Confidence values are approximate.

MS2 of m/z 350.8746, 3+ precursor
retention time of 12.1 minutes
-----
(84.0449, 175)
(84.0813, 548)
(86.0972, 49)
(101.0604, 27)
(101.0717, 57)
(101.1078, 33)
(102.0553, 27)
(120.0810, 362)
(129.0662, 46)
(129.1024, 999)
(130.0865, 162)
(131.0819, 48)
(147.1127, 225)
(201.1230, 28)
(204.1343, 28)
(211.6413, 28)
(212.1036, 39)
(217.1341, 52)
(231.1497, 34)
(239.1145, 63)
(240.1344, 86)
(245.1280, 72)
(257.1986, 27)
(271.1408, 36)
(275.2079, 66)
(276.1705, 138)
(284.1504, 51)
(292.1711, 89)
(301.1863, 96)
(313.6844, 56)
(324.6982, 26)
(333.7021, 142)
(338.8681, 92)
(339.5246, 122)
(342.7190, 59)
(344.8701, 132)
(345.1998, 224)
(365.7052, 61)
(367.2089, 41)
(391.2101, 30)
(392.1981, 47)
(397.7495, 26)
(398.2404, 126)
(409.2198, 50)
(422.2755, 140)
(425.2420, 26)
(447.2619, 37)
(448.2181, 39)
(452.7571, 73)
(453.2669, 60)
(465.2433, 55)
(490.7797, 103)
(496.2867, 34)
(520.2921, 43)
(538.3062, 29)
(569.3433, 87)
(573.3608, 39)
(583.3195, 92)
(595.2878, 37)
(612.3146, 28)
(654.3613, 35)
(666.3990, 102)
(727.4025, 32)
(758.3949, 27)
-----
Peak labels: 129.1024 -> y1-H2O | 84.0813 -> immonium K-NH3 | 120.0810 -> immonium F | 147.1127 -> y1 | 345.1998 -> parent-NH3 3+ | 84.0449 -> immonium Q-NH3 | 130.0865 -> y1-NH3 | 333.7021 -> y5 2+ | 422.2755 -> y3 | 344.8701 -> parent-H2O 3+ | 666.3990 -> y5 | 569.3433 -> y4 | 452.7571 -> b7 2+ | 275.2079 -> y2 | 239.1145 -> b2-H2O | 453.2669 -> y7-NH3 2+ | 101.0717 -> a1 | 465.2433 -> b4-NH3 | 392.1981 -> internal-PFF | 520.2921 -> internal-KPFF | 367.2089 -> b3-H2O | 101.1078 -> immonium K | 211.6413 -> y3 2+ | 612.3146 -> b5-NH3 | 758.3949 -> b6-H2O | 257.1986 -> y2-H2O | 397.7495 -> y6 2+
Peptide candidates:
  QQKPFFKK 99%
Mods: none | Precursor mass error: -0.2 ppm | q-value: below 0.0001 | Order taken from the database: none

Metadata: The analysed material came from Mus musculus. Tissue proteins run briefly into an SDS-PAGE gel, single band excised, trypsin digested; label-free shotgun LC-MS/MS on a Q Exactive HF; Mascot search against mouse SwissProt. Digest: trypsin. Instrument: Q Exactive HF; fragmentation: HCD.